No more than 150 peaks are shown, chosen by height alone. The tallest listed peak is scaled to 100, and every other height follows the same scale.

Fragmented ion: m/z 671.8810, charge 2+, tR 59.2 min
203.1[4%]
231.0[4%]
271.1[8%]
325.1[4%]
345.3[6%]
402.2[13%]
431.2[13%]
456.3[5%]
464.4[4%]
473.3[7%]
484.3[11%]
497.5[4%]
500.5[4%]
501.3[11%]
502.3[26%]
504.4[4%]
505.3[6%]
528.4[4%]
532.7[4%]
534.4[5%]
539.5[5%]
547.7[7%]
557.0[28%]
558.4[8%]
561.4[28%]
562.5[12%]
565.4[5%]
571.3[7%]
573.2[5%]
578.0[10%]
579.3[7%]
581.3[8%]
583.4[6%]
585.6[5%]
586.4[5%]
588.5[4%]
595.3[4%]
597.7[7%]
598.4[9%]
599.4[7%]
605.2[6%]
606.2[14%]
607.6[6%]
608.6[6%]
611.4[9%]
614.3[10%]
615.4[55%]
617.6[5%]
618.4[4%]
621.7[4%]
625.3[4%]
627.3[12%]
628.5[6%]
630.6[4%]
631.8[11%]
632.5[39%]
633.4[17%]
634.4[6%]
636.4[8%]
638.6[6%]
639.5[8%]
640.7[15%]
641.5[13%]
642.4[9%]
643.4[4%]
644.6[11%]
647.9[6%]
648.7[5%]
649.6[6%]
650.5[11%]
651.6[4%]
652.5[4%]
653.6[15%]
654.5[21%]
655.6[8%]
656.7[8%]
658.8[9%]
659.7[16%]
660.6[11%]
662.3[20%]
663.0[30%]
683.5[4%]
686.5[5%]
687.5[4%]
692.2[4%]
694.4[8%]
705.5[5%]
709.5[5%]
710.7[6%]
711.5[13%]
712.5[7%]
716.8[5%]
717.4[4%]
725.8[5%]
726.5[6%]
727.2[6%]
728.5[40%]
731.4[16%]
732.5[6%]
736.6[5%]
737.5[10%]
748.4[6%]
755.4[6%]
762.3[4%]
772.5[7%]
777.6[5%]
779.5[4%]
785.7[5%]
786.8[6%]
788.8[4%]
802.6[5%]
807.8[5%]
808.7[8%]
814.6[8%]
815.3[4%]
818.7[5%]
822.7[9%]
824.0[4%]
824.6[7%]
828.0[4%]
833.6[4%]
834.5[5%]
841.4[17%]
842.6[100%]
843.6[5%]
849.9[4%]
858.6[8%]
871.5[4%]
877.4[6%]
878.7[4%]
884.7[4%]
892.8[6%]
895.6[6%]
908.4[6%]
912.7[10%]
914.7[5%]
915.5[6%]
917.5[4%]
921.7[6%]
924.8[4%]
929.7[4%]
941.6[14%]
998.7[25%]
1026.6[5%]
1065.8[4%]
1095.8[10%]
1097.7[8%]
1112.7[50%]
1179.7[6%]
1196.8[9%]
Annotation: 431.2 y4, 502.3 y5 +A, 615.4 y6 +L, 728.5 y7 +I, 842.6 y8 +N, 941.6 y9 +V, 998.7 y10 +G, 1112.7 y11 +N, 557.0 y11^2+, 345.3 b3 +MVN, 402.2 b4 +G, 501.3 b5 +V, 841.4 b8 +NIL, 912.7 b9 +A, 1026.6 b10 +N, 1196.8 b12 +AV, 1179.7 b12-NH3, 203.1 a2, 473.3 a5, 484.3 y5-H2O or b5-NH3, 663.0 precursor-H2O^2+, 843.6 y8 iso1
Interpretation: MVNGVNILANAVK
Probability: 99%
PTMs: none
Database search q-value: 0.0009
Order taken from the database: M1-V2, A11-V12

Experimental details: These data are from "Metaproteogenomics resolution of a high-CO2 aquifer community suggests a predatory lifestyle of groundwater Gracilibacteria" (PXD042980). Metaproteogenomics of a high-CO2 cold-water geyser groundwater community enriched in Gracilibacteria, sampled over a 12-day time series. Groundwater was sequentially filtered onto 0.2-µm and 0.1-µm filters; metaproteomes were measured for a time series of 0.2-µm filters, pooled size fractions and a bulk 0.1-µm filter to infer Gracilibacteria lifestyle from expressed proteins. Proteins were proteolysed with trypsin. Peptides were fragmented with CID and the spectra were recorded on LTQ Orbitrap Elite. Fragment tolerance: 0.5 m/z.